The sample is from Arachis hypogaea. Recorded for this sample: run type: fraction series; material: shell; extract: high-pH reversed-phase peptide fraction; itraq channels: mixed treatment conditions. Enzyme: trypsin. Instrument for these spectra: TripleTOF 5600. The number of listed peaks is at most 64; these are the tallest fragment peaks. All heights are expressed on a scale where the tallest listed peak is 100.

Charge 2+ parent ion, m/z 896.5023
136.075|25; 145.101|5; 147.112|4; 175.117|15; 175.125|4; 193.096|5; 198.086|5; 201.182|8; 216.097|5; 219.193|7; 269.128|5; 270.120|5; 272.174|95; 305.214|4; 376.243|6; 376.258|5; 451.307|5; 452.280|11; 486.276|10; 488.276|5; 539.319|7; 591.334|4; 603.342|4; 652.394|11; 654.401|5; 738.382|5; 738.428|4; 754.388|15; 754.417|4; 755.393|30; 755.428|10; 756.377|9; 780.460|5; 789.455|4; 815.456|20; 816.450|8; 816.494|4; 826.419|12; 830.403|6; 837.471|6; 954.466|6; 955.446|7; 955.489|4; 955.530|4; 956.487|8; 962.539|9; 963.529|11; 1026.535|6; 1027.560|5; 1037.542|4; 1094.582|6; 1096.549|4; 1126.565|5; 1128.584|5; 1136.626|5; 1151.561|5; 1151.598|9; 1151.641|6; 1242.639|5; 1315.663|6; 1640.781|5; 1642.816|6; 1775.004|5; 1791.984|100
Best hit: [iTRAQ8plex]-ANTFVAEVLGVDPR [0.99]
Modified residues: an iTRAQ 8-plex tag on the N-terminus | Formula: C73[13C]7H130N21[15N]O24 | Calculated monoisotopic mass: 1790.9834 Da | Error: +3.7 ppm | Explained intensity: 41% | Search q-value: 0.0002
Labelled peaks: 175.117 [y1 +R], 272.174 [y2 +P], 486.276 [y4 +VD], 755.428 [y7 +VLG], 955.530 [y9 +AE], 376.243 [b1 +[iTRAQ8plex]-A], 591.334 [b3 +NT], 837.471 [b5 +FV], 1037.542 [b7 +AE], 1136.626 [b8 +V], 738.428 [y7-NH3], 1791.984 [prec]